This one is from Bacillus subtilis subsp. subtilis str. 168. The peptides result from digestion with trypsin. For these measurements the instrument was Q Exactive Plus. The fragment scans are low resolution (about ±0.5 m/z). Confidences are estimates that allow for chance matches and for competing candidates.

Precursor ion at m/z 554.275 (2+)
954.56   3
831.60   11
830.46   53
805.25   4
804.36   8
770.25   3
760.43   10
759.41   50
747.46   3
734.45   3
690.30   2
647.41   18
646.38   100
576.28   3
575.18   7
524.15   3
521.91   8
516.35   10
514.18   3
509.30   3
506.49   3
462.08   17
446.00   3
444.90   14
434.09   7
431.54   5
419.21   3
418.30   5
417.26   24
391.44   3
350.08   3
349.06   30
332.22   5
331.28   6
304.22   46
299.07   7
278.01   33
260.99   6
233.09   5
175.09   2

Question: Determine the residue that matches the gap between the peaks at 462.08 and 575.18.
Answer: Subtraction gives 113.10, which matches the residue mass of leucine or isoleucine (L/I) (113.08).

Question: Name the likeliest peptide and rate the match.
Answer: YNALINDER
P(correct): 99%
Also possible: none found

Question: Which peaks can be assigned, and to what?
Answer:
y5: 646.38
y7: 830.46
y6: 759.41
y2: 304.22
b2: 278.01
b3: 349.06
y5 M+1: 647.41
b4: 462.08
y7 M+1: 831.60
y6 M+1: 760.43
y4-NH3: 516.35
b7: 804.36
b5: 575.18
b3-H2O: 331.28
b2-NH3: 260.99
b7 M+1: 805.25
b3 M+1: 350.08
b5 M+1: 576.28
y1: 175.09

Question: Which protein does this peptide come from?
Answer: Minor teichoic acid biosynthesis protein GgaB (ggaB, P46918), residues 738 to 746.

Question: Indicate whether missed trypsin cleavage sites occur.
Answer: None.